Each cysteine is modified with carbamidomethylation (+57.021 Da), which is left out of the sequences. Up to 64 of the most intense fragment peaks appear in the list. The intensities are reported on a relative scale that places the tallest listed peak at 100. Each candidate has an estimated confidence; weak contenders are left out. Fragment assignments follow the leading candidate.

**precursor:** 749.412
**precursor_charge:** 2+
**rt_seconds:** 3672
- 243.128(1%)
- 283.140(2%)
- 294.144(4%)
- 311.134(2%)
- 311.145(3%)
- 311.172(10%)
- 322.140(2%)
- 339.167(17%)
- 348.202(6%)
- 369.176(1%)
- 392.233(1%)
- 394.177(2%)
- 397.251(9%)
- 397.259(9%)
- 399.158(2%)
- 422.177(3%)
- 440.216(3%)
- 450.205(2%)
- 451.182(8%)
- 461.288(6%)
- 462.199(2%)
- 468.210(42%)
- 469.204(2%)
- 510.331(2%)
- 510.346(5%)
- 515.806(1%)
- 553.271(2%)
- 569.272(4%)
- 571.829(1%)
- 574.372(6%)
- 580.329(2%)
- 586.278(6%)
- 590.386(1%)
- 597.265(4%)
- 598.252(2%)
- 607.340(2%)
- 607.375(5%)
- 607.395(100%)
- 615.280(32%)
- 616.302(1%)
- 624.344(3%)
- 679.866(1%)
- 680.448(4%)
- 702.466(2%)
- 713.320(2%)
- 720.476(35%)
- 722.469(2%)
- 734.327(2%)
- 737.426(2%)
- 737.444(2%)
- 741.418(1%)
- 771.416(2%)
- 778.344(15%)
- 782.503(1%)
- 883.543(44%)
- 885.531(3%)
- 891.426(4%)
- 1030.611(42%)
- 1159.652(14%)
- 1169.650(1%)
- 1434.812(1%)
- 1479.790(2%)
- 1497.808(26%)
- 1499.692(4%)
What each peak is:
y3 +HLK: 397.26
y4 +L: 510.35
y5 +P: 607.40
y6 +L: 720.48
y7 +Y: 883.54
y8 +F: 1030.61
y8++: 515.81
y9 +E: 1159.65
y9++: 580.33
b3 +[-17.0265]-QNL: 339.17
b4 +E: 468.21
b5 +F: 615.28
b6 +Y: 778.34
b7 +L: 891.43
b3-NH3: 322.14
b4-H2O: 450.21
b4-NH3: 451.18
b5-H2O: 597.27
b5-NH3: 598.25
a3: 311.17
a4: 440.22
parent: 1497.81
internal PLH: 348.20
internal LPLH: 461.29
internal LEFY: 553.27
Rank 1: [-17.0265]-QNLEFYLPLHLK, confident, 99%
Mods: cyclisation to pyroglutamate on the N-terminus | Elemental formula: C73H108N16O18 | Theoretical neutral mass: 1496.8028 Da | Matched intensity: 82% | Measured neutral mass: 1496.809 Da | Order taken from the database: Q1-L3, H10-K12

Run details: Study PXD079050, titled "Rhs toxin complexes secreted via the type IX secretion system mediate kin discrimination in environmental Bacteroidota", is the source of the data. Source organism: Chryseobacterium nematophagum. Sample details: material: culture supernatant (secreted proteins); time: overnight culture; extract: TCA precipitation. Cleavage enzyme: trypsin. Run on timsTOF HT.